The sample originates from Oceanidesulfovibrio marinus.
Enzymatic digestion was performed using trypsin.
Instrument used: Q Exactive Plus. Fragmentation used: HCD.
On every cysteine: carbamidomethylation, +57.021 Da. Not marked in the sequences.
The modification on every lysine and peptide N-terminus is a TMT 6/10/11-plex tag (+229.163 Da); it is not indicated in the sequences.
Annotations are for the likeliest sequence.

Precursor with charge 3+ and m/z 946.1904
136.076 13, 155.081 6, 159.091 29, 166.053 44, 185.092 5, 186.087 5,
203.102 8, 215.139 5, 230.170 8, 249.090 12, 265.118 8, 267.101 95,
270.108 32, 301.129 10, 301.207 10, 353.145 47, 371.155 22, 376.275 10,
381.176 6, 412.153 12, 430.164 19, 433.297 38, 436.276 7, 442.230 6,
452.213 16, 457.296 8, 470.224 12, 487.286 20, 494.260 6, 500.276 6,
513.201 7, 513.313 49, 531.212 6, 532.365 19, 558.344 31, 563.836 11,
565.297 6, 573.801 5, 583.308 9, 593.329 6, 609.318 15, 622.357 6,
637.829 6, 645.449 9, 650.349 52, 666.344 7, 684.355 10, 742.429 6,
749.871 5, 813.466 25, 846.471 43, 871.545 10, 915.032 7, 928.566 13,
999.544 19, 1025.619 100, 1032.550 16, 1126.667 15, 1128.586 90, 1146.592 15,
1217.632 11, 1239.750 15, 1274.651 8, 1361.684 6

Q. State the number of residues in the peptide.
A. Residue count: 24.

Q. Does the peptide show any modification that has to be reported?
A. No, nothing to report.

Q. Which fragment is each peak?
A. {"internal PG": 155.081, "imm(W)": 159.091, "internal PS": 185.092, "internal LT": 215.139, "cleaved tag": 230.170, "internal PGD": 270.108, "internal PGDT": 371.155, "y1": 376.275, "internal PGPE": 381.176, "y2": 433.297, "y6^2": 436.276, "b3": 457.296, "internal PGDTV": 470.224, "internal PGPEL": 494.260, "y8^2": 513.313, "y3": 532.365, "b4": 558.344, "y9^2": 563.836, "internal PGDTVL": 583.308, "internal PGPELV": 593.329, "y4": 645.449, "b6": 742.429, "b7": 813.466, "y15-NH3^2": 846.471, "y6": 871.545, "y7": 928.566, "b8": 999.544, "y8": 1025.619, "y9": 1126.667, "b9": 1128.586, "y22-NH3^2": 1217.632, "y10": 1239.750}

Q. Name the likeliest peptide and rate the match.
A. GVATPSAWEPGDTVLTPGPELVGK
Estimated probability: 99%

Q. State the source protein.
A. Alkyl hydroperoxide reductase C (E8L03_16885, A0ABX6NP67), residues 184 to 207 (not unique: other genes encoding it, 1).